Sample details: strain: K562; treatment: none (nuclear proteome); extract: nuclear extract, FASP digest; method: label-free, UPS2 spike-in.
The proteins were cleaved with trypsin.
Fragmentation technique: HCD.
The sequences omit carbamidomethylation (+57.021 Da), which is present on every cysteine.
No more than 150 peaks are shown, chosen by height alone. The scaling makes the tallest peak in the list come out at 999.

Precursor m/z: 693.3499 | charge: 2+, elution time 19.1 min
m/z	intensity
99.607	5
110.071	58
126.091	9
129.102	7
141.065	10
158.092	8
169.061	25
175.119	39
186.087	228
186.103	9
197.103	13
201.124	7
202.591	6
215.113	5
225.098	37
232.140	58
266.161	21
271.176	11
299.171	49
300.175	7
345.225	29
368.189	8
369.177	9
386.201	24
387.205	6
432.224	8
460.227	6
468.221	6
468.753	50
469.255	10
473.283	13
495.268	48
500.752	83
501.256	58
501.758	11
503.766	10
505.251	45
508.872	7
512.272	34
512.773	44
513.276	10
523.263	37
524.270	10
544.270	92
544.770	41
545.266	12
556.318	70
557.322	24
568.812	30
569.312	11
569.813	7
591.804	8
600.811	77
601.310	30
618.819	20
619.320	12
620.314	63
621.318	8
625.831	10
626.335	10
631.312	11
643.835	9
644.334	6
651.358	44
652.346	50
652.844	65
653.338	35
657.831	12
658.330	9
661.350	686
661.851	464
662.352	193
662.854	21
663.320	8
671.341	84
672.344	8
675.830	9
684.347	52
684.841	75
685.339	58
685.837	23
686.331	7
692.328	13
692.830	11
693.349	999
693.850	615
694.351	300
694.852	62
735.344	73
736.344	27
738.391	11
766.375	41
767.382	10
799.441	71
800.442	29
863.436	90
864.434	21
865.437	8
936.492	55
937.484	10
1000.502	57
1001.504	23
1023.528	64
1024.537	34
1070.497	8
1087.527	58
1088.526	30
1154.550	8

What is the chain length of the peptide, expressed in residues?
It has 12 residues.

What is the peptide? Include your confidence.
ANISHKDM(+15.99)QLGR
Posterior probability: 99%

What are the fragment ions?
693.349,precursor++
661.350,precursor-CH4SO++
693.850,precursor++ iso1
661.851,precursor-CH4SO++ iso1
694.351,precursor++ iso2
186.087,b2+
662.352,precursor-CH4SO++ iso2
544.270,y9++
863.436,y7+
500.752,y8++
600.811,y10++
684.841,precursor-NH3++
735.344,y6+
799.441,y7-CH4SO+
556.318,y5-CH4SO+
1023.528,y9-CH4SO+
620.314,y5+
694.852,precursor++ iso3
232.140,y2+
685.339,precursor-NH3++ iso1
1087.527,y9+
110.071,imm H
501.256,y8++ iso1
1000.502,y8+
684.347,precursor-H2O++
468.753,y8-CH4SO++
299.171,b3+
495.268,a5+
505.251,b5-H2O+
651.358,b6+
544.770,y9++ iso1
766.375,b7+
175.119,y1+
225.098,int. SH
523.263,b5+
1024.537,y9-CH4SO+ iso1
512.272,y9-CH4SO++
1088.526,y9+ iso1
601.310,y10++ iso1
568.812,y10-CH4SO++
800.442,y7-CH4SO+ iso1
345.225,y3+
736.344,y6+ iso1
169.061,b2-NH3+
557.322,y5-CH4SO+ iso1
386.201,b4+
685.837,precursor-NH3++ iso2
1001.504,y8+ iso1
266.161,int. HK
864.434,y7+ iso1
662.854,precursor-CH4SO++ iso3
197.103,int. SH-CO
473.283,y4+
657.831,y11++
569.312,y10-CH4SO++ iso1
501.758,y8++ iso2
738.391,a7+
271.176,a3+
625.831,y11-CH4SO++
767.382,b7+ iso1
524.270,b5+ iso1
626.335,y11-CH4SO++ iso1
469.255,y8-CH4SO++ iso1
369.177,b4-NH3+
658.330,y11++ iso1
1154.550,b10+
368.189,b4-H2O+
158.092,a2+
621.318,y5+ iso1
432.224,y7++
591.804,y10-H2O++
1070.497,y9-NH3+
865.437,y7+ iso2
300.175,b3+ iso1
569.813,y10-CH4SO++ iso2
201.124,int. IS
468.221,int. SHKD
387.205,b4+ iso1
215.113,y2-NH3+